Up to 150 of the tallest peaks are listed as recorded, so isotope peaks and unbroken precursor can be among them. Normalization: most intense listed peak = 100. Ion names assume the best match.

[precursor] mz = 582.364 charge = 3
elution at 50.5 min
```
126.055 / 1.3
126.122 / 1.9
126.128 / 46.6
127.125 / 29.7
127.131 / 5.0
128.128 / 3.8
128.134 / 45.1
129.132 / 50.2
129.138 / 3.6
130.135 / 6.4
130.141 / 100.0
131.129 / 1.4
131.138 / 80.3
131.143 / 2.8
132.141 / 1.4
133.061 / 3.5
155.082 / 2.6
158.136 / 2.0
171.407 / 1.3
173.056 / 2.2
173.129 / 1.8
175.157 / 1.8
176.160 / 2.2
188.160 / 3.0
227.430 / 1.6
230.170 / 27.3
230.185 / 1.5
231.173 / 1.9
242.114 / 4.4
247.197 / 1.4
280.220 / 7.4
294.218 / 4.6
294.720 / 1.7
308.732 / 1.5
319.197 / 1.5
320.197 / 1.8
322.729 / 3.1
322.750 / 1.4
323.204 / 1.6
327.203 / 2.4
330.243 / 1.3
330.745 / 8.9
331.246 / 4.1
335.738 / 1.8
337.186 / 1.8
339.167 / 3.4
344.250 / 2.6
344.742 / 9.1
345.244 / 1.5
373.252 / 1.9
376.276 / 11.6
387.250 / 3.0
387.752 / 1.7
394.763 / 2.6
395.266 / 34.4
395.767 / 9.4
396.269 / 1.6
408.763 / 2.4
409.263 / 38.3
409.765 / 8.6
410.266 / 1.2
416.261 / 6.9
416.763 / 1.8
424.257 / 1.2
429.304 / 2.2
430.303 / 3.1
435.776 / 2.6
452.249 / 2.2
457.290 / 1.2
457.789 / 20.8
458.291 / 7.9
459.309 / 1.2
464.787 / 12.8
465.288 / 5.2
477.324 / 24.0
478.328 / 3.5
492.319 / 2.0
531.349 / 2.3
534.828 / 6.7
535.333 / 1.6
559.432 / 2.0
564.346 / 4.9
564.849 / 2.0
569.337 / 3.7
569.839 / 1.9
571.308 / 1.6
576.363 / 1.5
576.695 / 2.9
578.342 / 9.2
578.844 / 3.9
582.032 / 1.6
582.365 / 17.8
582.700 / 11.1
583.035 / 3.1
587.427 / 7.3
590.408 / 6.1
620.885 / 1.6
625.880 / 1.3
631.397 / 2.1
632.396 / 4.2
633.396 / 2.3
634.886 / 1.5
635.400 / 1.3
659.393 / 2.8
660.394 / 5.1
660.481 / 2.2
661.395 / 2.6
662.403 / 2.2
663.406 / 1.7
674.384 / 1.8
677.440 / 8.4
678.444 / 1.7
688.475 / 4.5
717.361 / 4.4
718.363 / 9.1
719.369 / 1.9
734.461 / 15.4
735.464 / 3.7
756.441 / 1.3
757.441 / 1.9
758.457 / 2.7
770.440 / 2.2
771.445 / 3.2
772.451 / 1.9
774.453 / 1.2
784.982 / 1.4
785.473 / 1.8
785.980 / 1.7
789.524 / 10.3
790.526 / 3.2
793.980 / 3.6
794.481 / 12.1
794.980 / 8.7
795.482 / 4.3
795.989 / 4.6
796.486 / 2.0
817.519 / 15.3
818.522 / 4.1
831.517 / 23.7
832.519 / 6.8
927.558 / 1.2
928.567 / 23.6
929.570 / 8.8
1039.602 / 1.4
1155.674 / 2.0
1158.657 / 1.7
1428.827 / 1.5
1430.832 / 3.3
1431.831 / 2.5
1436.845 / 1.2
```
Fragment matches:
- 376.276: y_1 +K[TMT6plex]
- 477.324: y_2 +T
- 590.408: y_3 +I
- 677.440: y_4 +S
- 734.461: y_5 +G
- 831.517: y_6 +P
- 416.261: y_6^2
- 928.567: y_7 +P
- 464.787: y_7^2
- 1158.657: y_9 +TE
- 587.427: b_1 +[TMT6plex]-K[TMT6plex]
- 294.218: b_1^2
- 688.475: b_2 +T
- 344.742: b_2^2
- 817.519: b_3 +E
- 409.263: b_3^2
- 457.789: b_4^2 +P
- 534.828: b_6^2 +PG
- 1155.674: b_7 +S
- 578.342: b_7^2
- 634.886: b_8^2 +I
- 459.309: y_2-H2O
- 1039.602: y_8-H2O
- 335.738: b_2-H2O^2
- 569.337: b_7-H2O^2
- 625.880: b_8-H2O^2
- 559.432: a_1
- 660.481: a_2
- 789.524: a_3
- 576.363: p-H2O^3
- 582.365: p^3
- 155.082: internal PG
- 242.114: internal PGS
- 339.167: internal PPGS
- 452.249: internal PPGSI
- 230.170: intact tag
- 126.122: tag reporter
- 126.128: tag reporter
- 127.125: tag reporter
- 127.131: tag reporter
- 128.128: tag reporter
- 128.134: tag reporter
- 129.132: tag reporter
- 129.138: tag reporter
- 130.135: tag reporter
- 130.141: tag reporter
- 131.138: tag reporter
- 131.143: tag reporter
- 132.141: tag reporter+i
- 231.173: intact tag+i
- 294.720: b_1^2+i
- 345.244: b_2^2+i
- 409.765: b_3^2+i
- 410.266: b_3^2+2i
- 416.763: y_6^2+i
- 458.291: b_4^2+i
- 465.288: y_7^2+i
- 478.328: y_2+i
- 535.333: b_6^2+i
- 569.839: b_7-H2O^2+i
- 576.695: p-H2O^3+i
- 578.844: b_7^2+i
- 582.700: p^3+i
- 583.035: p^3+2i
- 678.444: y_4+i
- 735.464: y_5+i
- 790.526: a_3+i
- 818.522: b_3+i
- 832.519: y_6+i
- 929.570: y_7+i
Match: [TMT6plex]-K[TMT6plex]TEPPGSITK[TMT6plex] [99%]
Modified residues: a TMT 6/10/11-plex tag on the N-terminus, a TMT 6/10/11-plex tag on K1 and a TMT 6/10/11-plex tag on K10 | Chemical formula: C70[13C]12H140N15[15N]3O22 | Theoretical neutral mass: 1744.0703 Da | Explained intensity: 76% | Backbone bonds with an ion: 9 of 9 | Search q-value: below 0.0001 | Organism: Homo sapiens | Neutral mass: 1744.070 Da

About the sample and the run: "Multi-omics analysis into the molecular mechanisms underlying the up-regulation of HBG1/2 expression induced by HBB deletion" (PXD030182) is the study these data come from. This one is from Homo sapiens. FASP trypsin digestion, 6-plex TMT labelling, HPLC peptide fractionation, TiO2 phosphopeptide enrichment; nano-LC (EASY-nLC 1000) C18 gradient with formic acid/acetonitrile, Orbitrap Exploris 480, DDA top-15 HCD. The sample: strain: HUDEP2; material: cells; mixed conditions: wild type and HBB knockout. The peptides result from digestion with trypsin. Tandem mass spectra were obtained by HCD.